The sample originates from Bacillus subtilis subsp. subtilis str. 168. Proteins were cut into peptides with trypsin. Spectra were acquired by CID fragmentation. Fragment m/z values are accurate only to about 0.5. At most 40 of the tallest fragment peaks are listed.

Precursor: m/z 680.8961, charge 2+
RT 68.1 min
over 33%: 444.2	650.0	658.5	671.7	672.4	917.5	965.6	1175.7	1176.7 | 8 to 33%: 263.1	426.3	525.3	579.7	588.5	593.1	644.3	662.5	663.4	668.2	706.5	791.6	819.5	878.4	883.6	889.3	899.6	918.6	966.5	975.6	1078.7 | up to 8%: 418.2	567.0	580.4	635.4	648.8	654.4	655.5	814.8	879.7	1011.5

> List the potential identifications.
{"[Carbamidomethyl]-KPISSFSIPTVK": "85%", "K[Carbamidomethyl]PISSFSIPTVK": "5%"}
The fragments leave the site open.

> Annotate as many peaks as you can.
426.3 y(4)-H2O
444.2 y(4)
588.5 y(11) 2+
644.3 y(6)
671.7 precursor-H2O 2+
791.6 y(7)
878.4 y(8)
917.5 b(8)
918.6 b(8) 13C
965.6 y(9)
966.5 y(9) 13C
1078.7 y(10)
1175.7 y(11)
1176.7 y(11) 13C

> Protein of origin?
Uncharacterized protein YxkC (yxkC, P94356), residues 98 to 109.

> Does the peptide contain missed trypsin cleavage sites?
None present.

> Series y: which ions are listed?
y4, y6, y7, y8, y9, y10 and y11.

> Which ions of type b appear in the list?
b8.